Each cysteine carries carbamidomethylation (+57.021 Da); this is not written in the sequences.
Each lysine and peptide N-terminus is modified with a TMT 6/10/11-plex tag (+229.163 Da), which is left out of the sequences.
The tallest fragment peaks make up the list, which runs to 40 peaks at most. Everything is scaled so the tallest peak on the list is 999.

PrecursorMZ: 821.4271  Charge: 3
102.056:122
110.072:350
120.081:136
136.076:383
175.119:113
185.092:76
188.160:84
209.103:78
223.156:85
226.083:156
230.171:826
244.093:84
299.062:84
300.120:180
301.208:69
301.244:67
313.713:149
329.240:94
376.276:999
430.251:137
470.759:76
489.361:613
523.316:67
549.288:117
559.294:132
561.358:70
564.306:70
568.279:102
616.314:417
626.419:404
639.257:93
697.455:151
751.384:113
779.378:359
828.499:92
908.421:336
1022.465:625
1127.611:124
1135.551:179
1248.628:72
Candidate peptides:
#1 AEEGYENLLSPSDMAHIK, probability 99%
Modified residues: only the fixed ones
Formula: C102[13C]8H174N24[15N]2O35S
Calculated monoisotopic mass: 2461.2565 Da
Explained intensity: 87%
Backbone bonds with an ion: 15 of 17
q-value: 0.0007
Taxon: Mus musculus
Observed mass: 2461.259 Da
Stretches of unproven order: P11-D13
Labelled peaks: imm E = 102.06; imm H = 110.07; imm Y = 136.08; SP internal = 185.09; AH internal = 209.10; EN-H2O internal = 226.08; tag ion = 230.17; EN internal = 244.09; PSD internal = 300.12; b1 = 301.21; y3^2 = 313.71; y1 = 376.28; b2 = 430.25; y2 = 489.36; b3 = 559.29; y8^2 = 564.31; b4 = 616.31; y3 = 626.42; PSDMAH internal = 639.26; y4 = 697.46; a5 = 751.38; b5 = 779.38; y5 = 828.50; b6 = 908.42; b7 = 1022.47; y8 = 1127.61; b8 = 1135.55; b9 = 1248.63

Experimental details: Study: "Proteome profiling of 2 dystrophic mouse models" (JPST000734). Sampled organism(s): Mus musculus. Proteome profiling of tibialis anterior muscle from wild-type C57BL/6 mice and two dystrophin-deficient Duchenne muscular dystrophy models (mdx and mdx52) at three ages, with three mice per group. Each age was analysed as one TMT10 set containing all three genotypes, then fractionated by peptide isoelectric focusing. The digest was prepared with trypsin. Note that the data were acquired on Q Exactive with HCD fragmentation.